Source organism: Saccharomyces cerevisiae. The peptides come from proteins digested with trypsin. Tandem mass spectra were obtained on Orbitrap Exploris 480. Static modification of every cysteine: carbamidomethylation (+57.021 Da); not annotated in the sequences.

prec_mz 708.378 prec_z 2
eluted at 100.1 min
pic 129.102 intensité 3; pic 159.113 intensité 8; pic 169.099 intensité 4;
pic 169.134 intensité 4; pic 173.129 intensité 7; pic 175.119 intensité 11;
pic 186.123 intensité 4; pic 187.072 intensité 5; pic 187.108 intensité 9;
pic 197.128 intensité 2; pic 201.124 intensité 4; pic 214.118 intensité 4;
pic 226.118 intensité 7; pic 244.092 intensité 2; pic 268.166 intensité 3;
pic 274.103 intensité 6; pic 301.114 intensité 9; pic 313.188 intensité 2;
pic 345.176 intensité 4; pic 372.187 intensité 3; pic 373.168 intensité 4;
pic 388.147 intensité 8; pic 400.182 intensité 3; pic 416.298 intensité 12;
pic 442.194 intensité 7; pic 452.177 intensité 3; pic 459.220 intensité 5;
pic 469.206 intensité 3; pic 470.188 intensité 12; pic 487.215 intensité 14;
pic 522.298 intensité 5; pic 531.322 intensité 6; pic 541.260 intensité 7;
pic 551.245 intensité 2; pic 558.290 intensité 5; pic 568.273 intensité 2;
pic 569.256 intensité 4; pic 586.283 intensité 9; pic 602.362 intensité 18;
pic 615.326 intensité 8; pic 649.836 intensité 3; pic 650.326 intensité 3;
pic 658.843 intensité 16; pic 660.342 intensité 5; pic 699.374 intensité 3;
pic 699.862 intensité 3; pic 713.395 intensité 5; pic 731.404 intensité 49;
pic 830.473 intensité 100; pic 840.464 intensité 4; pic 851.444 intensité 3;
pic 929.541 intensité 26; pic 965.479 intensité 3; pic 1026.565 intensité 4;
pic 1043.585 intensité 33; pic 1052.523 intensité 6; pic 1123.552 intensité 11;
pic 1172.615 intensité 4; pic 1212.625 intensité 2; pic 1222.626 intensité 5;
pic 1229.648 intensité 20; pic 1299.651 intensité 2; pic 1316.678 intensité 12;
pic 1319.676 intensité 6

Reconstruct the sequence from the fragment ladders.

For precursor m/z 708.378 and charge 2+: neutral mass 1414.741 Da.

Take water plus a proton (19.018) as the start and read the y series from the C-terminus:
y1 175.119: +156.101 = R
y3 416.298: +241.179 = a gap consistent with K + L/I
y4 531.322: +115.024 = D
y5 602.362: +71.040 = A
y6 731.404: +129.042 = E
y7 830.473: +99.069 = V
y8 929.541: +99.068 = V
y9 1043.585: +114.044 = N
y10 1172.615: +129.030 = E
y11 1229.648: +57.033 = G
y12 1316.678: +87.030 = S
MH+ minus the last y ion: 99.07 = V

Stepping through the b ions from the N-terminus, beginning from a proton (1.007):
b2 187.108: +186.101 = a gap consistent with S + V
b? 373.168: +186.060 = a gap consistent with W, or A + D, or E + G
b? 487.215: +114.047 = N
b? 586.283: +99.068 = V

The steps fix VSGENVVEAD<241.179>R, where a mass stands for residues that they leave open.

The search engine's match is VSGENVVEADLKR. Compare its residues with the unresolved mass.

241.179 Da is LK, whose residues add up to 241.179.
The peptide's calculated mass is 1414.742 Da.

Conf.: 0.99
Marked peaks: 175.119 [y1]; 416.298 [y3]; 531.322 [y4]; 602.362 [y5]; 731.404 [y6]; 830.473 [y7]; 929.541 [y8]; 1043.585 [y9]; 522.298 [y9²⁺]; 1172.615 [y10]; 1229.648 [y11]; 615.326 [y11²⁺]; 1316.678 [y12]; 658.843 [y12²⁺]; 187.108 [b2]; 373.168 [b4]; 487.215 [b5]; 586.283 [b6]; 713.395 [y6-H2O]; 1026.565 [y9-NH3]; 1212.625 [y11-NH3]; 1299.651 [y12-NH3]; 649.836 [y12-H2O²⁺]; 650.326 [y12-NH3²⁺]; 169.099 [b2-H2O]; 226.118 [b3-H2O]; 469.206 [b5-H2O]; 470.188 [b5-NH3]; 568.273 [b6-H2O]; 569.256 [b6-NH3]; 159.113 [a2]; 345.176 [a4]; 459.220 [a5]; 558.290 [a6]; 699.374 [parent-H2O²⁺]; 699.862 [parent-NH3²⁺]; 186.123 [internal NV-CO]; 187.072 [internal GE]; 214.118 [internal NV]; 244.092 [internal EN]; 274.103 [internal SGE]; 301.114 [internal GEN]; 313.188 [internal NVV]; 388.147 [internal SGEN]; 400.182 [internal GENV]